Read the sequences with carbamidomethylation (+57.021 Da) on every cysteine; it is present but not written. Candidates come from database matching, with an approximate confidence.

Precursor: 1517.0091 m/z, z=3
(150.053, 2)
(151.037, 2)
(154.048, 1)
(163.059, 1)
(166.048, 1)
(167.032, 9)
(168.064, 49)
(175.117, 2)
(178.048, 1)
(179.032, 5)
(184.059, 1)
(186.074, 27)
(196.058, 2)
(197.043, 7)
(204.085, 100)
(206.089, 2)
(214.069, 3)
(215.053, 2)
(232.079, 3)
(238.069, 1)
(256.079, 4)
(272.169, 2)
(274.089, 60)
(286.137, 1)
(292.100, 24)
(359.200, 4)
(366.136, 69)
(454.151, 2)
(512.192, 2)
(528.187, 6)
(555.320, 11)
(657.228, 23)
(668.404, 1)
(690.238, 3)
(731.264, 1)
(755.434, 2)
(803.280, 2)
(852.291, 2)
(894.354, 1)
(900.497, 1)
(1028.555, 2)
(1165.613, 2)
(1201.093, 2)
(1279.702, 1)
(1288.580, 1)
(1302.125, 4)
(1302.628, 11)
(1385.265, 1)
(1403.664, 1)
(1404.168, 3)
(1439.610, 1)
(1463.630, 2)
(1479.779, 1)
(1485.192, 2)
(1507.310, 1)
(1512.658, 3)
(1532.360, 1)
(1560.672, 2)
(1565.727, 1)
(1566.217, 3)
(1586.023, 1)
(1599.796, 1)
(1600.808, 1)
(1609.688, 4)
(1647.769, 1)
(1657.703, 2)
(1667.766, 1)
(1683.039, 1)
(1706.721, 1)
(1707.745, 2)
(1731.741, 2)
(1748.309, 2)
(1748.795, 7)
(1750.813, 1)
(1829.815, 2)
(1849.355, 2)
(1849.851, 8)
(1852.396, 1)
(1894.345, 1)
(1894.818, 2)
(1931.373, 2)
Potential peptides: unidentified
Precursor neutral mass: 4548.005 Da

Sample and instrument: The proteins underwent trypsin digestion. These are HCD spectra.